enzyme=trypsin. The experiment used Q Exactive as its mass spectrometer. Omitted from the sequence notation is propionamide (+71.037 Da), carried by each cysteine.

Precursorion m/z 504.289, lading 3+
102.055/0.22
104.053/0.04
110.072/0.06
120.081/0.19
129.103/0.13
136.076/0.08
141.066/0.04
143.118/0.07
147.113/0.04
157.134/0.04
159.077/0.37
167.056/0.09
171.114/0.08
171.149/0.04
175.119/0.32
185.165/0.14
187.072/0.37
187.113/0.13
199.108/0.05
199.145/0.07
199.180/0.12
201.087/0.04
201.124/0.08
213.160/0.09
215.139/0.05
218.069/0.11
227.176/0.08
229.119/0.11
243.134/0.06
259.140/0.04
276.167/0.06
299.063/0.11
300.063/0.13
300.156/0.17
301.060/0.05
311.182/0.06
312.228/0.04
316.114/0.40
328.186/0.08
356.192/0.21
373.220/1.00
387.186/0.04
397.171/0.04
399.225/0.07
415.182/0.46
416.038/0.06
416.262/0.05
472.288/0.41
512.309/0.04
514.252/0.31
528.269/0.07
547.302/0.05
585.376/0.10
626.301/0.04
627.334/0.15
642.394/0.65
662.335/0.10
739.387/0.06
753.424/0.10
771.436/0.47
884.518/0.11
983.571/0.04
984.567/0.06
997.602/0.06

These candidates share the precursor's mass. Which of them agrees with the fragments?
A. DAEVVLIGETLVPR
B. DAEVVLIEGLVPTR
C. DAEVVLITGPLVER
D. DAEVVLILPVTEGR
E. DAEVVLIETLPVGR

DAEVVLIEGLVPTR, labeled B.

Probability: 0.99
Peak labels: [(102.055, "imm. E"), (143.118, "GL-CO internal"), (159.077, "a2"), (171.114, "GL internal"), (171.149, "VV-CO internal"), (175.119, "y1"), (185.165, "VL-CO internal"), (187.072, "b2"), (187.113, "y3^2"), (199.108, "PT internal"), (199.145, "VV internal"), (199.180, "LI-CO internal"), (201.087, "AE internal"), (201.124, "EV-CO internal"), (213.160, "VL internal"), (215.139, "IE-CO internal"), (227.176, "LI internal"), (229.119, "EV internal"), (243.134, "IE internal"), (259.140, "y2-NH3"), (276.167, "y2"), (300.156, "AEV internal"), (312.228, "VVL internal"), (316.114, "b3"), (328.186, "EVV internal"), (356.192, "y3-NH3"), (373.220, "y3"), (387.186, "a4"), (397.171, "b4-H2O"), (399.225, "AEVV internal"), (415.182, "b4"), (472.288, "y4"), (514.252, "b5"), (585.376, "y5"), (627.334, "b6"), (642.394, "y6"), (753.424, "y7-H2O"), (771.436, "y7"), (884.518, "y8"), (997.602, "y9")]
Probable co-eluting peptide: DWRPALLDMAGLR [z=3] - y4 416.262, y5 547.302, b5 626.301, b6 739.387